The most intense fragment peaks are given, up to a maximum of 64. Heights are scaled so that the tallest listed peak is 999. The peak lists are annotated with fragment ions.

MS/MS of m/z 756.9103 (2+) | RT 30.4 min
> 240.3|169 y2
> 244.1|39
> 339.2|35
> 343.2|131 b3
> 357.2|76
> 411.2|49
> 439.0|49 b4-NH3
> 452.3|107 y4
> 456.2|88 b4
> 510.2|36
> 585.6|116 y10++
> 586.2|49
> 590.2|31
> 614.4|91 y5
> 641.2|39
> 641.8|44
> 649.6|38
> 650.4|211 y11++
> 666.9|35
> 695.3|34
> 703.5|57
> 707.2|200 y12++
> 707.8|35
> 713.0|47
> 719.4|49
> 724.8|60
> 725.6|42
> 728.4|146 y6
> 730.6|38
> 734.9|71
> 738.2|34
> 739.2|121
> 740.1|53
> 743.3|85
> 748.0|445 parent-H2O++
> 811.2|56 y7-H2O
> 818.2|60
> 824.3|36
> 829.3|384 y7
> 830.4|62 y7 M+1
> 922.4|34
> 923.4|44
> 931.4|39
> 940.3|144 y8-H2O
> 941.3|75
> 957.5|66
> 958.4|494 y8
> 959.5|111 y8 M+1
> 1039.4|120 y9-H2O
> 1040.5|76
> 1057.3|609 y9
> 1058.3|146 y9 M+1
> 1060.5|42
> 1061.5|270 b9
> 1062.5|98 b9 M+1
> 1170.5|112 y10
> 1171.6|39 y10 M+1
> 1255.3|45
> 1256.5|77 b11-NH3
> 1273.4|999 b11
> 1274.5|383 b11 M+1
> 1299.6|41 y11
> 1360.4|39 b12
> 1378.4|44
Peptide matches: {"VNEIVETNR[+6.0201]PDSK[+6.0201]": "99%"}
Modified residues: a heavy SILAC label on R9 and a heavy SILAC label on K13
Molecular formula: C50[13C]12H105N19O24
Theoretical neutral mass: 1511.7982 Da
Bonds covered: 11 of 12
Source protein: 26S proteasome non-ATPase regulatory subunit 6 (Psmd6, Q99JI4)
Residues: 350-362

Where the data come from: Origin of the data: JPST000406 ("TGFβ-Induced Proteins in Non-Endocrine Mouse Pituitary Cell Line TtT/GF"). This one is from Mus musculus. Experimental condition: strain: TtT/GF; material: cultured cells; silac mix: vehicle (light) and SB431542 TGFβ receptor I inhibitor (heavy); fraction: fraction 4. Proteolytic enzyme: trypsin. The instrument in this experiment was LTQ Orbitrap. Fragment tolerance: 0.5 m/z.